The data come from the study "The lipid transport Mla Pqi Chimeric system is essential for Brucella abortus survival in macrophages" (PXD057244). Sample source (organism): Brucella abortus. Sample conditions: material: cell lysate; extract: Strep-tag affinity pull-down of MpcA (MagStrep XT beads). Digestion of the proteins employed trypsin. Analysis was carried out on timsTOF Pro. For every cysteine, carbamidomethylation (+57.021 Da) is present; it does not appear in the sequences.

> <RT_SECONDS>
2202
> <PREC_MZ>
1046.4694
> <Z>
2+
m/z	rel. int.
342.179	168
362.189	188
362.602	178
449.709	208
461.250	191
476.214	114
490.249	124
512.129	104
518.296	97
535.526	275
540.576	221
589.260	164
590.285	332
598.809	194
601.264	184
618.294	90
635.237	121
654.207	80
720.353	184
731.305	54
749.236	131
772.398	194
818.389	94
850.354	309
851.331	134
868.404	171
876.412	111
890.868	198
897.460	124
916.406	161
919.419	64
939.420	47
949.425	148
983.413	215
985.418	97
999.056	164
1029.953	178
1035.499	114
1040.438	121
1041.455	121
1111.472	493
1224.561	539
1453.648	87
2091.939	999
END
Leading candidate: FNVQESYLAGDPNEMYSK [90%]
PTMs: none; Calculated monoisotopic mass: 2090.9255 Da; Share of listed intensity explained: 32%; Bonds covered: 5 of 17; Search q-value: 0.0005; Precursor neutral mass: 2090.924 Da
Ions assigned:
mz,ion
601.264,b5-NH3
618.294,b5
983.413,y8
1040.438,y9
1111.472,y10
1224.561,b11
2091.939,prec